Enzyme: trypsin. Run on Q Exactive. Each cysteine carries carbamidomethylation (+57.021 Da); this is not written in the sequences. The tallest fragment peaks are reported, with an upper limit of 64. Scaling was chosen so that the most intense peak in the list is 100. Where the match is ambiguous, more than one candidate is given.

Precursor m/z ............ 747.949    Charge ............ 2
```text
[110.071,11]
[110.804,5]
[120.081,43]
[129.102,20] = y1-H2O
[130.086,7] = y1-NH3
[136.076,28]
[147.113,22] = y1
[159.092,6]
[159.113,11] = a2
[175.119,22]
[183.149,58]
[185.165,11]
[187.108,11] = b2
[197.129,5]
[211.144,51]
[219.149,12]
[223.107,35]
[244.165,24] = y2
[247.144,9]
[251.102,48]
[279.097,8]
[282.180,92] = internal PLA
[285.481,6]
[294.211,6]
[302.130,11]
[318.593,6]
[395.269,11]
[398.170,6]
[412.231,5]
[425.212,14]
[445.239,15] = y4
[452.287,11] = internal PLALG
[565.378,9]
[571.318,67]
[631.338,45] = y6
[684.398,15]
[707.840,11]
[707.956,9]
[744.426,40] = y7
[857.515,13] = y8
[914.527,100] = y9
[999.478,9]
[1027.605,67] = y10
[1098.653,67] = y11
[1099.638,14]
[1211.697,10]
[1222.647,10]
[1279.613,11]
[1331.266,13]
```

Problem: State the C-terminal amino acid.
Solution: K, that is, lysine.

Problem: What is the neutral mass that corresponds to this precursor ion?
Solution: Neutral mass: 1493.883 Da; formula: (m/z − 1.00728) × 2.

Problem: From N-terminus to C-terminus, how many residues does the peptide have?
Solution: It has 15 residues.

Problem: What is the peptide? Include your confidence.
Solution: SVPLALGLISVSNPK
Confidence: 99%

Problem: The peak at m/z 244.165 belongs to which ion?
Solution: The signal at m/z 244.165 corresponds to y2, namely the last 2 residues (PK), charge 1+.

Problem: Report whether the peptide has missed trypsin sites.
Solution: No missed cleavages.